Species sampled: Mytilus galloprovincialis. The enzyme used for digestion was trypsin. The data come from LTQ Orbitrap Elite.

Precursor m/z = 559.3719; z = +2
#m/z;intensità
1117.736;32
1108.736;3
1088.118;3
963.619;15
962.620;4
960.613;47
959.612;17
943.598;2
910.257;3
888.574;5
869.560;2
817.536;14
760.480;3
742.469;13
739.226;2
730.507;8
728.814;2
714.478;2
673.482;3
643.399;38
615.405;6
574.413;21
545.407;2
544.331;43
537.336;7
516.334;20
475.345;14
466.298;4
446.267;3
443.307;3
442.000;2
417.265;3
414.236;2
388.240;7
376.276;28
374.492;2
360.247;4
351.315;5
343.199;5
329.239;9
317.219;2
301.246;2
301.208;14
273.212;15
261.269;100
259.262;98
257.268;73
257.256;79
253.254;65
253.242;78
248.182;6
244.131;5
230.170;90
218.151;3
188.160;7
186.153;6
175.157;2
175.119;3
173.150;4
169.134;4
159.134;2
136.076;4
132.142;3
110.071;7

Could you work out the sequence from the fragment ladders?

The neutral mass calculated from the precursor m/z 559.3719 and charge 2+ is 1116.729 Da.

y series (read from the C-terminus; start 19.018, water plus a proton):
y1 376.276: +357.258 = K(+229.16)
y2 475.345: +99.069 = V
y3 574.413: +99.068 = V
y4 673.482: +99.069 = V
y5 730.507: +57.025 = G
y6 817.536: +87.029 = S
Final y -> MH+: 300.20 = A with the terminal +229.16

The b ions, taken from the N-terminus, build up from a proton (1.007):
b1 301.208: +300.201 = A with the terminal +229.16
b2 388.240: +87.032 = S
b ion 544.331: +156.091 = a gap that could be R, or G + V
b ion 643.399: +99.068 = V
b ion 742.469: +99.070 = V
The whole peptide (MH+ - H2O) lies 357.26 above the last b ion, matching K(+229.16)

[+229.1629]-ASGVVVK[+229.1629] is the matched peptide, and its calculated mass is 1116.727 Da.

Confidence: 99%
What each peak is:
* 230.170 = tag ion
* 244.131 = int(SGV)
* 273.212 = a1
* 301.208 = b1
* 343.199 = int(SGVV)
* 360.247 = a2
* 376.276 = y1
* 388.240 = b2
* 417.265 = a3
* 475.345 = y2
* 516.334 = a4
* 544.331 = b4
* 574.413 = y3
* 615.405 = a5
* 643.399 = b5
* 673.482 = y4
* 714.478 = a6
* 730.507 = y5
* 742.469 = b6
* 817.536 = y6
* 1117.736 = precursor